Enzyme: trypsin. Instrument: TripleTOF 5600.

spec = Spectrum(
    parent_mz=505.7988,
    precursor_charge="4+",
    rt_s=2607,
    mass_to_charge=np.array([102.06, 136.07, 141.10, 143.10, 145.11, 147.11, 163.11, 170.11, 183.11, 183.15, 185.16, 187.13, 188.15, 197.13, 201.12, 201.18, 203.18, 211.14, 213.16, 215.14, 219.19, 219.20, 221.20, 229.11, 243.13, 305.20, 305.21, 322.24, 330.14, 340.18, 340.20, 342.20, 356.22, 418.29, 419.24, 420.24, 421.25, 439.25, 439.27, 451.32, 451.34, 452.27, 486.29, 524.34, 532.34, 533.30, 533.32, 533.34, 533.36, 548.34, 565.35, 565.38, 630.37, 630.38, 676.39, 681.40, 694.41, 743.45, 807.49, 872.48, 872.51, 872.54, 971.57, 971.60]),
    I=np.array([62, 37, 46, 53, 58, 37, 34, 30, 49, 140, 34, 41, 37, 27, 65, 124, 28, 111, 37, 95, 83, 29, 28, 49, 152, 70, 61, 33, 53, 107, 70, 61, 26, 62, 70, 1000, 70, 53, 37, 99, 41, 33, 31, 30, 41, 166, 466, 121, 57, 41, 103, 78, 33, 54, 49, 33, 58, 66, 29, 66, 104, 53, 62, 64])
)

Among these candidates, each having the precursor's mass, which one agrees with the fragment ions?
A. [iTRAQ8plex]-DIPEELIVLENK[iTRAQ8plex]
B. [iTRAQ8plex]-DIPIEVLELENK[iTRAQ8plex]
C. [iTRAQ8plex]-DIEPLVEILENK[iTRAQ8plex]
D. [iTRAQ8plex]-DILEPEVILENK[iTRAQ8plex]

B
Matched b and y fragment ions: 6 for A, 9 for B, 7 for C and 6 for D.

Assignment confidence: confident, 99%
Peak annotations: 102.06 imm(E), 305.21 whole tag, 356.22 internal LEL, 420.24 b1, 439.25 internal PIEV, 451.32 y1, 533.32 b2, 548.34 y2-NH3, 630.37 b3, 676.39 y3-H2O, 694.41 y3, 743.45 b4, 807.49 y4, 872.51 b5, 971.57 b6